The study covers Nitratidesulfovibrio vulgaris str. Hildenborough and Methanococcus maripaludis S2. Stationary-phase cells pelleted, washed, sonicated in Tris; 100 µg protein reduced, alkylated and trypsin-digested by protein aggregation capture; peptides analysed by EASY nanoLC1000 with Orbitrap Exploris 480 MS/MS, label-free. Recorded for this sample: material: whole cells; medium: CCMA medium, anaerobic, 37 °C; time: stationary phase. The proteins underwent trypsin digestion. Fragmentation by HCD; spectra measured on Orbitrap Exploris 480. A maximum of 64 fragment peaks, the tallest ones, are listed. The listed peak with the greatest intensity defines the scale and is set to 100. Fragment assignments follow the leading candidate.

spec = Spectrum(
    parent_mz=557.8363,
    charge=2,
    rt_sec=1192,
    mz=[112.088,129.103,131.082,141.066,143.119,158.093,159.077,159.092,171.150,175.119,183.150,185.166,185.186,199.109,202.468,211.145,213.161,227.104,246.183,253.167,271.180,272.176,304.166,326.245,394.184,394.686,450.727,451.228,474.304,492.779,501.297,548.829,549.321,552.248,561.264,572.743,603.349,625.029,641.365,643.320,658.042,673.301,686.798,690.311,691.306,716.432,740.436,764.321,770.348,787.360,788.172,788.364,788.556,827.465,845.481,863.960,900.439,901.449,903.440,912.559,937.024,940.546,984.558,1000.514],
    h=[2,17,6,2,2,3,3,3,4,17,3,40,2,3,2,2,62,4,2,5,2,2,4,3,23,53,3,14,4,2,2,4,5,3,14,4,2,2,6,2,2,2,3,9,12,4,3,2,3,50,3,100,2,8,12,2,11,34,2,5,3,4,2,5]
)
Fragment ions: y1 +R at 175.12, y4 +VSI at 474.30, y5 +E at 603.35, y6 +L at 716.43, y7 +E at 845.48, y8^2 +R at 501.30, b5 at 641.37, b6 +V at 740.44, b7 +S at 827.47, b8 +I at 940.55, y1-17 at 158.09, y2-17 at 271.18, y8-17 at 984.56, y8-17^2 at 492.78, b2-17 at 253.17, a8 at 912.56, prec-18^2 at 548.83, prec-17^2 at 549.32, immonium R-17 at 112.09
First choice: IRELEVSIR (90%)
Molecular formula: C48H87N15O15
Theoretical neutral mass: 1113.6506 Da
Explained intensity: 15%
Bonds covered: 8 of 8
Species: Nitratidesulfovibrio vulgaris
Measured neutral mass: 1113.658 Da
Stretches of unproven order: none
Likely co-fragmented peptide: IVLPEGAEER [z=2] - b2 at 213.16, y2 at 304.17, b3 at 326.25, y5 at 561.26, y6 at 690.31, y7 at 787.36